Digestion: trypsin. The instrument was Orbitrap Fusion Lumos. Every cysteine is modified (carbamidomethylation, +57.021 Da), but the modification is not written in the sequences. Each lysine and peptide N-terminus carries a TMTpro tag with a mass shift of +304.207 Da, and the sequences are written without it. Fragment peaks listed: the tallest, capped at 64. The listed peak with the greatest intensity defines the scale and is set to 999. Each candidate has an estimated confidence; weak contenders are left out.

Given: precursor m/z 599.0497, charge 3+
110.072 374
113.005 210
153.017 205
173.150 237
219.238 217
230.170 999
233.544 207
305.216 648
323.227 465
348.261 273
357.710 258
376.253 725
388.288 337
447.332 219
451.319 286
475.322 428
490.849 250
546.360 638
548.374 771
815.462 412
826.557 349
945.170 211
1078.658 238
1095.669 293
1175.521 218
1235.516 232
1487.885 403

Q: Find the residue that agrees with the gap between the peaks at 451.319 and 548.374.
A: The residue matching the gap of 97.055 is proline (P), residue mass 97.053.

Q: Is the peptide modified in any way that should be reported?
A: No modification to report.

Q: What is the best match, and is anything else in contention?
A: AVAPGDKPK (confidence 0.99)

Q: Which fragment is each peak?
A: {"y2": 548.374, "b1": 376.253, "whole tag": 305.216, "b3": 546.360, "b2": 475.322, "b6": 815.462, "y1": 451.319, "a1": 348.261, "a2": 447.332}

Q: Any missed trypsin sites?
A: None.

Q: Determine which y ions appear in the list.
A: y1 and y2.